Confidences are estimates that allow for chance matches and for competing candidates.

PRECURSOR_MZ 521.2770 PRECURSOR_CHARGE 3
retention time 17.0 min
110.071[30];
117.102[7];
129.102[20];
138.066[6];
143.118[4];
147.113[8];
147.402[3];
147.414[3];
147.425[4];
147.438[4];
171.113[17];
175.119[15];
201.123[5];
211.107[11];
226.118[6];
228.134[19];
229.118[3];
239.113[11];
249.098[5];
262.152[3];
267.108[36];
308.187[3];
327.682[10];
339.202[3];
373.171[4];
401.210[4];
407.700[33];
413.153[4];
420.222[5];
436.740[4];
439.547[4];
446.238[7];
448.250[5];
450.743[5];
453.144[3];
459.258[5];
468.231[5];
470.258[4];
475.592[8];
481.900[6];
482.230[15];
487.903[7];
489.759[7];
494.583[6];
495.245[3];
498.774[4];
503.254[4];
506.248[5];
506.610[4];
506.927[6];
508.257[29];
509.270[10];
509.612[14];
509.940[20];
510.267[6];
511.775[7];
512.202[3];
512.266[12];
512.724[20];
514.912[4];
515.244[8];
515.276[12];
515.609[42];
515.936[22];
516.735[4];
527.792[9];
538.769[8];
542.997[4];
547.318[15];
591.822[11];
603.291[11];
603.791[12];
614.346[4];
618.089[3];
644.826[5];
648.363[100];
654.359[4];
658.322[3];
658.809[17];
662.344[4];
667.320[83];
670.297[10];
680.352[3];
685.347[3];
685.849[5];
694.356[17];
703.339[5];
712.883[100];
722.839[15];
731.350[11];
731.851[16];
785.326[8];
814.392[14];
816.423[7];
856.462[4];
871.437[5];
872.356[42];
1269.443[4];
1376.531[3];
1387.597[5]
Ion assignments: H immonium (110.071), y1+ (175.119), a2+ (239.113), b2-H2O+ (249.098), b2+ (267.108), b6++ (401.210), y4+ (448.250), b7++ (450.743), y8++ (459.258), y12+++ (475.592), b4+ (508.257), prec-H2O+++ (515.276), y9++ (527.792), y5+ (547.318), y10++ (591.822), b11++ (644.826), y11++ (648.363), y6+ (662.344), b12-H2O++ (685.347), b12-NH3++ (685.849), b12++ (694.356), y12++ (712.883)
Sequence: HELQHRVDVSSVR, 99%
Elemental formula: C65H108N24O21
Explained intensity: 37%
Precursor neutral mass: 1560.809 Da
Stretches of unproven order: none

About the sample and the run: Sample conditions: run type: standard. Ion dissociation was performed by HCD. Origin: chemical peptide synthesis.